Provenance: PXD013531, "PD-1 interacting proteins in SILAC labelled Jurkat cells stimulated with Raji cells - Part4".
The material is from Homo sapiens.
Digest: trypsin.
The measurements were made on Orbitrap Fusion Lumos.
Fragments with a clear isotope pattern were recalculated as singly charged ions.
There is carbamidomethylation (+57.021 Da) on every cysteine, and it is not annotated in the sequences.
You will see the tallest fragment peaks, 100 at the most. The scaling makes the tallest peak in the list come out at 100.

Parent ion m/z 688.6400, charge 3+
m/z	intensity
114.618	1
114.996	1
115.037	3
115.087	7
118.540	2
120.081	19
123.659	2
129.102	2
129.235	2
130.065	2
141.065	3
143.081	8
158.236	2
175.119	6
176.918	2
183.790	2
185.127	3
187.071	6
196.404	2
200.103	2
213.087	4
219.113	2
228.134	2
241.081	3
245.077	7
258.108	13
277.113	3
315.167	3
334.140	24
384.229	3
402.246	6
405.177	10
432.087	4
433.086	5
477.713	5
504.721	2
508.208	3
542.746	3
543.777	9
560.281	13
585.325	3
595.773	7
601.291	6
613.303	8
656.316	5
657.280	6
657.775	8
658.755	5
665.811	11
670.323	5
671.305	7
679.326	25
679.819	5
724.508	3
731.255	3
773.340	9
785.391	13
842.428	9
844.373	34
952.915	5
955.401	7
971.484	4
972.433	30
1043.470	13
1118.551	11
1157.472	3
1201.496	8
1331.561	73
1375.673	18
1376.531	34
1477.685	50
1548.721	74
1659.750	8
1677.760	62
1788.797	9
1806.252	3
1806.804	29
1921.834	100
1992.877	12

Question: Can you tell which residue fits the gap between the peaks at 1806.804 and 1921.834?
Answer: The distance between the peaks is 115.030, which fits the residue mass of aspartate (D), 115.027.

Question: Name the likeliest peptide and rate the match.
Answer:
1. AADEEAFEDNSEEYIR[+10.0083]R[+10.0083] [very strong]

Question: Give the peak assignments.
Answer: 115.087 = a2 | 120.081 = imm F | 143.081 = b2 | 185.127 = y1 | 187.071 = int. AD | 219.113 = int. AF | 245.077 = int. DE | 258.108 = b3 | 543.777 = y8++ | 601.291 = y9++ | 665.811 = y10++ | 952.915 = y15-NH3++ | 1477.685 = y11 | 1548.721 = y12 | 1659.750 = y13-H2O | 1677.760 = y13 | 1788.797 = y14-H2O | 1806.804 = y14 | 1921.834 = y15 | 1992.877 = y16

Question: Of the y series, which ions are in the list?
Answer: y1, y8, y9, y10, y11, y12, y13, y14, y15 and y16.

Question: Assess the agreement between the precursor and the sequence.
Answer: Computed m/z 688.6400, giving -0.1 ppm error.

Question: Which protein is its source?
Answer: Exportin-2 (CSE1L, P55060), residues 356 to 372.

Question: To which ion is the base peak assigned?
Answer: The ion at m/z 1921.834 is y15, corresponding to the last 15 residues (DEEAFEDNSEEYIRR), charge 1+.